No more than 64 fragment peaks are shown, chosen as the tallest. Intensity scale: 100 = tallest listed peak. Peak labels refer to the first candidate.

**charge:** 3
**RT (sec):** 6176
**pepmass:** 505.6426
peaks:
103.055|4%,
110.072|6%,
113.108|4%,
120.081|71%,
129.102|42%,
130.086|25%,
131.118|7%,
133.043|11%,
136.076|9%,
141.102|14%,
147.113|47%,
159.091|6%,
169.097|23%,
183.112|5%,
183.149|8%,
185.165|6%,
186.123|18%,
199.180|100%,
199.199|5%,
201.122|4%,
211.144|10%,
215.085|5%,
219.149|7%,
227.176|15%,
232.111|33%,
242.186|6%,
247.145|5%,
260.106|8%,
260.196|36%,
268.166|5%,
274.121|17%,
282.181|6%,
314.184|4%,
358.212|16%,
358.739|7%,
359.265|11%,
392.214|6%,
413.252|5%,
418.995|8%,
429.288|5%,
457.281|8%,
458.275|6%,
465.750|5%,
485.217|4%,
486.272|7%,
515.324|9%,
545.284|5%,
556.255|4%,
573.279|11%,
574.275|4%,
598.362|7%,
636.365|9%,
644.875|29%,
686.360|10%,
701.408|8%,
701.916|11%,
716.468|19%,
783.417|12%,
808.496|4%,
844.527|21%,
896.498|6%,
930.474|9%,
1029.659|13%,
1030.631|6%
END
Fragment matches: 147.11 is y1; 260.20 is y2; 359.27 is y3; 716.47 is y6; 358.74 is y6²⁺; 844.53 is y8; 515.32 is y9²⁺; 644.88 is y11²⁺; 701.41 is y12²⁺; 227.18 is b2; 486.27 is b4; 896.50 is b8; 129.10 is y1-H2O; 130.09 is y1-NH3; 242.19 is y2-H2O; 636.37 is y11-NH3²⁺; 199.18 is a2; 458.28 is a4; 141.10 is internal AP-CO; 169.10 is internal AP; 183.15 is internal PL-CO; 211.14 is internal PL; 219.15 is internal FV-CO; 232.11 is internal C(cam)V-CO; 247.15 is internal FV; 260.11 is internal C(cam)V; 274.12 is internal IC(cam); 282.18 is internal APL; 314.18 is internal K(cam)GA; 358.21 is internal PLF; 413.25 is internal VK(cam)GA; 457.28 is internal PLFV; 120.08 is immonium F; 133.04 is immonium C(cam); 701.92 is y12²⁺+i
ID: IIC(cam)VK(cam)GAPLFVLK, 0.75
Observed mass: 1513.906 Da

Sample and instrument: organism=Saccharomycopsis capsularis. Conditions of this sample: strain: NRRL Y-17639; genotype: tRNA-Leu(CAG) deletion; material: cells; treatment: sporulation condition; medium: YM agar; time: 24 days at 25 °C. Digested with trypsin. Tandem mass spectra were obtained on Q Exactive by means of HCD fragmentation.